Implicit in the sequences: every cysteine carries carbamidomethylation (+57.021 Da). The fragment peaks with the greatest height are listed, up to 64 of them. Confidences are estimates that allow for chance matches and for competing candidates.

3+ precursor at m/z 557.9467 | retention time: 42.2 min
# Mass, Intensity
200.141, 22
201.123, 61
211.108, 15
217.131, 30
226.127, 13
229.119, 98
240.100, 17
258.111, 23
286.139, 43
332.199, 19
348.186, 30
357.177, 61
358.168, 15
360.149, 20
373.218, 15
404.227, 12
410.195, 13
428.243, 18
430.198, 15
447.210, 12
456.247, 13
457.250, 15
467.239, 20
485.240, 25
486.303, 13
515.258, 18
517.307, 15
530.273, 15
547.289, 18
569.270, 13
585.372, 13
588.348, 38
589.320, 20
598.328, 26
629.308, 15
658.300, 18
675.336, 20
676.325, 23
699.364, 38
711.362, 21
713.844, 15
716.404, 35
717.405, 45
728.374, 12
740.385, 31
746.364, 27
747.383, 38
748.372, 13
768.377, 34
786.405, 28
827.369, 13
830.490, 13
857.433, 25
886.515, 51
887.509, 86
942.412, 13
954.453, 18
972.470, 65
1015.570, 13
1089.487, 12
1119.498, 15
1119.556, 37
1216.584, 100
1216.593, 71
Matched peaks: a2+ 201.12, b2-H2O+ 211.11, b2+ 229.12, y3+ 348.19, b3+ 357.18, b4+ 456.25, y4-H2O+ 467.24, y4+ 485.24, y5+ 598.33, y13-NH3++ 713.84, y7+ 786.41, y8+ 857.43, y9-H2O+ 954.45, y9+ 972.47, y10+ 1119.56, y11+ 1216.59
Proposed peptide: VEQVPFDASTLHSNK (near certain, 99%)
Modifications: none; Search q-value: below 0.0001; Precursor neutral mass: 1670.818 Da

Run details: Sample origin: Oncorhynchus mykiss. Recorded for this sample: material: posterior intestinal mucosa; treatment: Yersinia ruckeri biotype 1 (CSF007-82) bath exposure; time: 3 days post exposure; extract: FASP tryptic digest. Proteolysis: trypsin. Acquisition instrument: TripleTOF 5600.